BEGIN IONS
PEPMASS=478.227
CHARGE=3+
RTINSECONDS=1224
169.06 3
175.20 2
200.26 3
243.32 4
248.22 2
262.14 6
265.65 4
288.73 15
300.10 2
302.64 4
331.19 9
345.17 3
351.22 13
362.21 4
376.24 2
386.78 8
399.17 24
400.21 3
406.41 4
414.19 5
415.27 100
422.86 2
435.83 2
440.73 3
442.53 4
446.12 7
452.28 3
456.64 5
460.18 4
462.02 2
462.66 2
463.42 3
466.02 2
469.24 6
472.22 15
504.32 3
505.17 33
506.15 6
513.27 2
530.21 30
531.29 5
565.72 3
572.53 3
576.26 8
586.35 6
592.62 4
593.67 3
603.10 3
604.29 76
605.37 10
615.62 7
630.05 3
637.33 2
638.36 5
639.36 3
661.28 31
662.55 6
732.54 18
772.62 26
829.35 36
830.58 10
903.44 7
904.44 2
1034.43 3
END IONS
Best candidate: [TMT6plex]-DC[Carbamidomethyl]VPAMMHSR (99%)
Mods: a TMT 6/10/11-plex tag on the N-terminus and carbamidomethylation on C2; Molecular formula: C55[13C]4H98N17[15N]O17S3; Intensity explained: 69%; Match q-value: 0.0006; Taxon: Mus musculus; Measured neutral mass: 1431.659 Da; Residues the ladder does not order: none
Identified fragments:
- 415.27: y7 2+
- 604.29: b3
- 829.35: y7
- 505.17: b2
- 661.28: y5
- 530.21: y4
- 399.17: y3
- 472.22: precursor-H2O 3+
- 351.22: b4 2+
- 605.37: b3 M+1
- 331.19: y5 2+
- 386.78: b5 2+
- 576.26: a3
- 903.44: b6
- 262.14: y2
- 506.15: b2 M+1
- 531.29: y4 M+1
- 265.65: y4 2+
- 345.17: b1
- 400.21: y3 M+1
- 452.28: b6 2+
- 1034.43: b7
- 904.44: b6 M+1
- 175.20: y1

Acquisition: The study's record names Homo sapiens and Mus musculus. Sample conditions: material: hippocampus; tmt channels: Ubqln2 knockout and wild type littermates mixed; method: TMT10-plex SPS-MS3, Orbitrap Fusion; fraction: 2. Proteolytic enzyme: trypsin. Fragmentation method: CID. Expect fragment mass errors of up to 0.5 m/z.